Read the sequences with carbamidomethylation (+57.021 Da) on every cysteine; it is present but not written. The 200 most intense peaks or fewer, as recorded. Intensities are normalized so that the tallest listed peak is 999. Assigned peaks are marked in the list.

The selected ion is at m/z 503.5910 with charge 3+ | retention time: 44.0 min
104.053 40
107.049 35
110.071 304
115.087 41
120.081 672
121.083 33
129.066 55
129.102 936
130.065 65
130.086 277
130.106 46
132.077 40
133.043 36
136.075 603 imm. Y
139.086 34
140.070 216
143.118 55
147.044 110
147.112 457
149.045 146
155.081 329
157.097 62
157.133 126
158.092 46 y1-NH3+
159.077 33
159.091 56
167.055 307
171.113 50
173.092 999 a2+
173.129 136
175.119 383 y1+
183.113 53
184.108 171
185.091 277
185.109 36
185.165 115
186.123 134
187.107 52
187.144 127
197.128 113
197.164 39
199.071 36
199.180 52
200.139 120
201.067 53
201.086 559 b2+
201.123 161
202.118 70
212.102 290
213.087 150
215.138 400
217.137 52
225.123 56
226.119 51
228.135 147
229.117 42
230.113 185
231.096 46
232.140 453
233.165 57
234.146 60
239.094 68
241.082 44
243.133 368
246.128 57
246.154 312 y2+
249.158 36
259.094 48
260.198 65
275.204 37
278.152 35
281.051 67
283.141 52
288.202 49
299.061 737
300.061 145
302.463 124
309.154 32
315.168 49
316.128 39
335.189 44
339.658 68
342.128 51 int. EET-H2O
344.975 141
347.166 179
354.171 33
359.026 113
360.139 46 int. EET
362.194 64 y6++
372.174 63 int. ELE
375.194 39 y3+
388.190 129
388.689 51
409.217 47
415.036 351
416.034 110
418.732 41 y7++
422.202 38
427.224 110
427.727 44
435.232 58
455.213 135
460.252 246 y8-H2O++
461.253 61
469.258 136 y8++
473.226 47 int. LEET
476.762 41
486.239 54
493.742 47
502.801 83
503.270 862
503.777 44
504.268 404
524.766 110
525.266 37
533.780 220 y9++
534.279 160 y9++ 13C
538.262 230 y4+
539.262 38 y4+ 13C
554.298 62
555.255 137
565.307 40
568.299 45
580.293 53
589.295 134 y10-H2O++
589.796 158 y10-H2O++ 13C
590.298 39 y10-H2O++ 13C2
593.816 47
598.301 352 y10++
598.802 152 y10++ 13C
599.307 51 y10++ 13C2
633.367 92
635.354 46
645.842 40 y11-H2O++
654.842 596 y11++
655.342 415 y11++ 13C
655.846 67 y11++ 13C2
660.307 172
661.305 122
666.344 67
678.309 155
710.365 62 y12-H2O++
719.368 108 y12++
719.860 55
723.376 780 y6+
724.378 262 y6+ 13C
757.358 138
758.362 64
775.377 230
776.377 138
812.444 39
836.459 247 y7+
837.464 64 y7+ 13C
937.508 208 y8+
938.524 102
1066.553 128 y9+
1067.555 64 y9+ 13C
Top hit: AELEETIGKYEAR
Estimated probability: 99%
PTMs: none
Formula: C65H105N17O24
Theoretical neutral mass: 1507.7518 Da
Mass error: -0.4 ppm
Cleavages seen: 11 of 12
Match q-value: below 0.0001
Source protein: WD repeat-containing protein 65 (100116509, A0A7M7IR64)
Precursor neutral mass: 1507.751 Da

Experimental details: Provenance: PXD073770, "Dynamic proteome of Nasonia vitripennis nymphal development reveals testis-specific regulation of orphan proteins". This one is from Nasonia vitripennis. Digested with trypsin. Run on Q Exactive HF.